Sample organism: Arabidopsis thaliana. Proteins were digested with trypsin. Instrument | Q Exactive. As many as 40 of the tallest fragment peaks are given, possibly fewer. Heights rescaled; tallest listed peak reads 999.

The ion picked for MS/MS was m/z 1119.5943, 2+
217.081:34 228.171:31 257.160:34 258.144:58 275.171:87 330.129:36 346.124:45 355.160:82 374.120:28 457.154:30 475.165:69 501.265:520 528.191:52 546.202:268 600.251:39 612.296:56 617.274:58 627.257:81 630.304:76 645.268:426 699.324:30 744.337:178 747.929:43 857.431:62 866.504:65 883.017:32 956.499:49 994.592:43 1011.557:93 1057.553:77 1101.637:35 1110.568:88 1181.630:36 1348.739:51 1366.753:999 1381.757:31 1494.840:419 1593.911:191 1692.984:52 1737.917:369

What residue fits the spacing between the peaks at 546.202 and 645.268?
Observed difference: 99.066. Matching residue: valine (V). Residue mass: 99.068.

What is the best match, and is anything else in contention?
TDEEAVVKPVLTVNIEPEQK
Estimated confidence: near certain, 99%
Next best: none

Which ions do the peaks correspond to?
217.081 b2, 228.171 internal-VK, 257.160 y2-H2O, 258.144 y2-NH3, 275.171 y2, 330.129 internal-EEA, 346.124 b3, 355.160 internal-PEQ, 374.120 internal-DEE, 457.154 b4-H2O, 475.165 b4, 501.265 y4, 528.191 b5-H2O, 546.202 b5, 612.296 y5-H2O, 617.274 a6, 627.257 b6-H2O, 630.304 y5, 645.268 b6, 744.337 b7, 747.929 y13++, 857.431 y7, 956.499 y8, 1011.557 y18++, 1057.553 y9, 1181.630 b11, 1348.739 y12-H2O, 1366.753 y12, 1381.757 b13, 1494.840 y13, 1593.911 y14, 1692.984 y15, 1737.917 b16

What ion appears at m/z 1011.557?
The m/z 1011.557 peak is y18++, meaning the last 18 residues (EEAVVKPVLTVNIEPEQK), charge 2+.

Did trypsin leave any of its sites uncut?
No site was missed.

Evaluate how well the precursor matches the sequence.
Taking 1119.5968 as the calculated m/z, the error equals -2.3 ppm.